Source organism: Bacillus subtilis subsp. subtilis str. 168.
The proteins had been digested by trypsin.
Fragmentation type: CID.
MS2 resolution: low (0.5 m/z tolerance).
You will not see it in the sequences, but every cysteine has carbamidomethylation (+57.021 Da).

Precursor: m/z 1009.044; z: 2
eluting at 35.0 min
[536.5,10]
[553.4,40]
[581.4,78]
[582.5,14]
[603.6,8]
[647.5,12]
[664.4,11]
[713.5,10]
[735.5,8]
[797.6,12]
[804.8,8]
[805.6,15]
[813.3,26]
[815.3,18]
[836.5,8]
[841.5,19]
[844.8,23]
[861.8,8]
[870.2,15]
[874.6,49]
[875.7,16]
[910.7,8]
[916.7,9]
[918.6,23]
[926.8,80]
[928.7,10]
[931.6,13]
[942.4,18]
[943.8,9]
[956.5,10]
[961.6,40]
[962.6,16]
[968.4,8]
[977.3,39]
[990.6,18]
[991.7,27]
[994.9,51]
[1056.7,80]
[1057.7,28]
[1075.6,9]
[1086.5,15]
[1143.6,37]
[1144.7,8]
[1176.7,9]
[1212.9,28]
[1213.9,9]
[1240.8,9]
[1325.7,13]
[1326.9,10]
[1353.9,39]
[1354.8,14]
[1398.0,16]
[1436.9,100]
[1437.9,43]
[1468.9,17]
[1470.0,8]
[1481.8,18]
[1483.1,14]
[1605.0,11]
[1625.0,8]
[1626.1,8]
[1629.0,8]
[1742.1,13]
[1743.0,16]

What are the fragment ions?
536.5: y4+, 664.4: y5+ +Q, 961.6: y8+ +PSI, 1075.6: y9+ +N, 1176.7: y10+ +T, 844.8: y14++, 713.5: b6+, 841.5: b7+ +Q, 942.4: b8+ +T, 1056.7: b9+ +N, 1240.8: b11+ +PS, 1353.9: b12+ +I, 1481.8: b13+ +Q, 1629.0: b14+ +F, 1742.1: b15+ +L, 647.5: y5-NH3+, 962.6: y8+ isotope, 1057.7: b9+ isotope, 1354.8: b12+ isotope, 1743.0: b15+ isotope

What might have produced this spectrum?
SIERNLQTNPSIQFLEK
How sure: near certain, 98%
Runners-up: none

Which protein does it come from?
HTH-type transcriptional regulator SinR (sinR, P06533), residues 33 to 49.

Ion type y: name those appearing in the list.
y4, y5, y8, y9, y10 and y14.